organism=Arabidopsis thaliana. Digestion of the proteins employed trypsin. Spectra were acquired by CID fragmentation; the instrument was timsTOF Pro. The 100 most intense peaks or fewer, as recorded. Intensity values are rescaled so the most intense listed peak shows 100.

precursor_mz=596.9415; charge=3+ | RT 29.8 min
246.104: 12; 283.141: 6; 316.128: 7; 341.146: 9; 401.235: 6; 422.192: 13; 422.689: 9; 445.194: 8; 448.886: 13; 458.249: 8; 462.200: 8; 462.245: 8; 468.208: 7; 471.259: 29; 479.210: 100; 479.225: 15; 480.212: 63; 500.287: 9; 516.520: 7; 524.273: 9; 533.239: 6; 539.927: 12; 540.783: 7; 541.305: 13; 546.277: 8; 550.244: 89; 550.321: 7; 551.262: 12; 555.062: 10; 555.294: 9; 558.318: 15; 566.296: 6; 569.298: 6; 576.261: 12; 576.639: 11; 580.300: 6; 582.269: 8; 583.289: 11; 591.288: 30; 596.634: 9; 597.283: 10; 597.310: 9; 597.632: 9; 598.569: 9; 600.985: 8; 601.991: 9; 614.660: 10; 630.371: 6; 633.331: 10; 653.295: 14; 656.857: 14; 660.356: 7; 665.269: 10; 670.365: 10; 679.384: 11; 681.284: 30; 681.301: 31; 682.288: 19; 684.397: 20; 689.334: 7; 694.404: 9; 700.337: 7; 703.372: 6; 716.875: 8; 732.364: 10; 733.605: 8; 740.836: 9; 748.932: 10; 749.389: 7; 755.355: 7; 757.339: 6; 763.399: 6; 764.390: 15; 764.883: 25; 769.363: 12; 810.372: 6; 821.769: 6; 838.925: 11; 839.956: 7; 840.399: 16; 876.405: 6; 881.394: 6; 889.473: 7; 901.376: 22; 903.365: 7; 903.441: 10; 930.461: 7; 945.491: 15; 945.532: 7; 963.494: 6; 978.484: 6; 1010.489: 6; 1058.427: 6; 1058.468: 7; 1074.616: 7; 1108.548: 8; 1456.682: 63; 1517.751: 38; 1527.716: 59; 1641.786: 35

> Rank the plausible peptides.
FNAGDKVGVGYMAGSC[Carbamidomethyl]R [0.99]

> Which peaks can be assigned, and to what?
m/z 479.210: y4
m/z 550.244: y5
m/z 480.212: y4 isotope
m/z 1456.682: y14
m/z 1527.716: y15
m/z 1641.786: y16
m/z 681.284: y6
m/z 901.376: y8
m/z 682.288: y6 isotope
m/z 945.491: b10
m/z 422.192: y3
m/z 732.364: b7
m/z 341.146: y6++
m/z 1108.548: b11
m/z 316.128: b3-NH3
m/z 700.337: y13++
m/z 755.355: y15-H2O++

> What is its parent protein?
Cinnamyl alcohol dehydrogenase 7 (CAD7, Q02971), residues 84 to 100 (shared; other genes: 2).

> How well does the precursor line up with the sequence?
Since the calculated m/z is 596.9434, the error works out to -3.2 ppm.

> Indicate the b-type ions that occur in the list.
b7, b10 and b11.

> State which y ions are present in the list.
y3, y4, y5, y6, y8, y13, y14, y15 and y16.